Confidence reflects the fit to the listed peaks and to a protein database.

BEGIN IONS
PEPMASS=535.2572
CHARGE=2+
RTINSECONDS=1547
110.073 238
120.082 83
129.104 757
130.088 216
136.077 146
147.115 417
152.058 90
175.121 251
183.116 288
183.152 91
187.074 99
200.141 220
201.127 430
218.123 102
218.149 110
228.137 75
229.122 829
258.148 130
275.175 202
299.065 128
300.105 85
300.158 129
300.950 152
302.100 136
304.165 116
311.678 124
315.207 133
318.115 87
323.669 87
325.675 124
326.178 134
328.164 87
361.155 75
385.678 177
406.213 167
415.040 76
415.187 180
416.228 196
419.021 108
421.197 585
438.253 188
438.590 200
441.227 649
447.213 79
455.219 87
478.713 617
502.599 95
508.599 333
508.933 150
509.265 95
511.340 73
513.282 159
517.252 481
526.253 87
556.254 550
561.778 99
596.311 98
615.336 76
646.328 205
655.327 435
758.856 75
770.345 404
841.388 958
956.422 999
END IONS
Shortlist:
  IDADVDHER (confidence 99%)
Mods: none
Calculated mass: 1068.4836 Da
Precursor mass error: +15.2 ppm
Explained intensity: 53%
Bond coverage: 8 of 8
Protein: LssY-like C-terminal domain-containing protein (CKN69_09985, A0A5F0MTJ7)
Position in protein: 190-198
Taxon: Carnobacterium divergens
Measured neutral mass: 1068.500 Da
Peak assignments: {"110.073": "Imm-H", "175.121": "y1", "187.074": "DA internal", "201.127": "a2", "229.122": "b2", "300.158": "b3", "302.100": "DAD internal", "304.165": "y2", "328.164": "y5^2", "385.678": "y6^2", "415.187": "b4", "421.197": "y7^2", "441.227": "y3", "478.713": "y8^2", "526.253": "parent-18^2", "556.254": "y4", "655.327": "y5", "770.345": "y6", "841.388": "y7", "956.422": "y8"}

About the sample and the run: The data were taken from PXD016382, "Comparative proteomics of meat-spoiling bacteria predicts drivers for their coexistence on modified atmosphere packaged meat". Digest: trypsin. Measured on Q Exactive HF-X (HCD).